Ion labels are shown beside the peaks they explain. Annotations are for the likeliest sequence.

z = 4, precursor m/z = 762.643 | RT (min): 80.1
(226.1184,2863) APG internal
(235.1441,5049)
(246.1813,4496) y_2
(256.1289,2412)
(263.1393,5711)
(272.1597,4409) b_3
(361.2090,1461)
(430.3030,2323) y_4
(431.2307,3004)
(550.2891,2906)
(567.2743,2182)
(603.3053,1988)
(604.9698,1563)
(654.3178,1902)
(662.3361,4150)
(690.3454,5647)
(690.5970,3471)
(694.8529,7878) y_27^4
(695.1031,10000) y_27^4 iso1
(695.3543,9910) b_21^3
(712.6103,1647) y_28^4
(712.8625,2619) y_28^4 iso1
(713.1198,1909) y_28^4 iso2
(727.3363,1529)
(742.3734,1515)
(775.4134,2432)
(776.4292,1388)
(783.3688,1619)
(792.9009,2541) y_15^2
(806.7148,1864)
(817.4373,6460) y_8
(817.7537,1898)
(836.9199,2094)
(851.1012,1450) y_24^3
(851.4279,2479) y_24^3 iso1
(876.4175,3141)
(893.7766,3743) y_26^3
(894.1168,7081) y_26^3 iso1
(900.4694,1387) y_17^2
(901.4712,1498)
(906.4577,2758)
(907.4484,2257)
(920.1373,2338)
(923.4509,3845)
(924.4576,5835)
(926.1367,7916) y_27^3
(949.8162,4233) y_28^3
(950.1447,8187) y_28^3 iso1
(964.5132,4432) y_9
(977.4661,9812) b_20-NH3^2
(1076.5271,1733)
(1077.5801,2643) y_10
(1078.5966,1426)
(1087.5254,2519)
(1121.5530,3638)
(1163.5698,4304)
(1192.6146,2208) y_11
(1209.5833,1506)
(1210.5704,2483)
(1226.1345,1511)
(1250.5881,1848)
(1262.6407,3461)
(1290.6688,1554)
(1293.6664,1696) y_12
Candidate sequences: {"TVAPGATGLDDHLKSPGHTDLFGQSDAIVK": "very likely"}
Molecular formula: C133H211N37O45; Cleavages seen: 13 of 29; Source protein: Coatomer subunit alpha (NEMVEDRAFT_v1g187173, A7S9A4); Position in protein: 171-200; Species: Nematostella vectensis

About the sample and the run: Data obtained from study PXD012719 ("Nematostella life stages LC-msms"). Source organism: Nematostella vectensis. Cleavage enzyme: trypsin. For these measurements the instrument was Q Exactive and fragmentation was done by HCD.